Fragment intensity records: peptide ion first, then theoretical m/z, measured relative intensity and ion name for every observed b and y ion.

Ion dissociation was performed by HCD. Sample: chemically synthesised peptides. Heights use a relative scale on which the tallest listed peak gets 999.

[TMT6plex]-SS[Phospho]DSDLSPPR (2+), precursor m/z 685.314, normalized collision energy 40
175.119 390 y1
272.172 130 y2
317.202 210 b1
369.224 539 y3
443.717 10 y8^2+
456.257 160 y4
484.201 20 b2
569.341 999 y5
599.228 80 b3
684.367 40 y6
771.400 410 y7
801.286 130 b5
886.427 160 y8
914.371 20 b6
1001.403 10 b7

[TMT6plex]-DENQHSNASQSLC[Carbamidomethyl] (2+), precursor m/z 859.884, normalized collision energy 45
179.048 400 y1
292.133 60 y2
345.197 300 b1
470.720 330 b6^2+
474.240 280 b2
527.741 240 b7^2+
563.260 140 b8^2+
588.283 539 b3
606.776 50 b9^2+
716.341 999 b4
853.400 110 b5
940.432 30 b6
1054.475 40 b7

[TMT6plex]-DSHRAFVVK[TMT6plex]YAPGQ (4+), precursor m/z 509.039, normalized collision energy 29
147.076 80 y1
204.098 60 y2
301.151 200 y3
345.197 30 b1
372.188 10 y4
500.301 140 b9^3+
521.785 10 b7^2+
554.656 220 b10^3+
578.335 999 b11^3+
629.693 180 b13^3+